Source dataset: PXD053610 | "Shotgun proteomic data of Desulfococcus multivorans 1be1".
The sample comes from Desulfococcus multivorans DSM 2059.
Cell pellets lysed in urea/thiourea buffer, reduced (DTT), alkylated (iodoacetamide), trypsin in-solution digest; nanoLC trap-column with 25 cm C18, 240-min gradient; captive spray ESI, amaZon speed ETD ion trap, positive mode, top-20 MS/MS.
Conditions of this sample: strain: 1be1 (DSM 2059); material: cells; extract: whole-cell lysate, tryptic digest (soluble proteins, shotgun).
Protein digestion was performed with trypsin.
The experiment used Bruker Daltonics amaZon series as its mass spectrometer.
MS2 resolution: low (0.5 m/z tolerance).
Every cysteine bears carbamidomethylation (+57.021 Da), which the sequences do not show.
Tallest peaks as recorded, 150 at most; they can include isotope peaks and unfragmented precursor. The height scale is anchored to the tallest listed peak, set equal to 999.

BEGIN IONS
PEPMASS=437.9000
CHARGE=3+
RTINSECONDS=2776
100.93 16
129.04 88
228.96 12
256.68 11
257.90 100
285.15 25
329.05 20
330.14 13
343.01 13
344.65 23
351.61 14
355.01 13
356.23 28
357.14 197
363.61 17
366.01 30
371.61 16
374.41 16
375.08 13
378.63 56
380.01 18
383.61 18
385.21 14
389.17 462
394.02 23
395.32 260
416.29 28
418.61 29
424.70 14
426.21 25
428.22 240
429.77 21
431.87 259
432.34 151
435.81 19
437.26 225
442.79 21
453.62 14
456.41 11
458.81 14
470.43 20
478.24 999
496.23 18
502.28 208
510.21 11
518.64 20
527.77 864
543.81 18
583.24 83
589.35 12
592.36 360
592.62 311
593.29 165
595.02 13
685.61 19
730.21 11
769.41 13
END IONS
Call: GAEVAPSGWRPGK, probability 99%
Formula: C58H90N18O17
Theoretical neutral mass: 1310.6731 Da
Precursor mass error: +3.8 ppm
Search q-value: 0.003
Source protein: Alkyl hydroperoxide reductase C (dsmv_3169, S7TDC0)
Protein positions: 96-108
Organism: Desulfococcus multivorans
Precursor neutral mass: 1310.678 Da
Order taken from the database: G1-A2, S7-K13
Matched peaks: 129.04 b2, 257.90 b3, 357.14 b4, 394.02 y7++, 395.32 y11+++, 428.22 b5 or b9++, 431.87 prec-H2O+++, 442.79 y8++, 478.24 y9++, 527.77 y10++, 583.24 b12++ or y11-H2O++, 592.36 y11++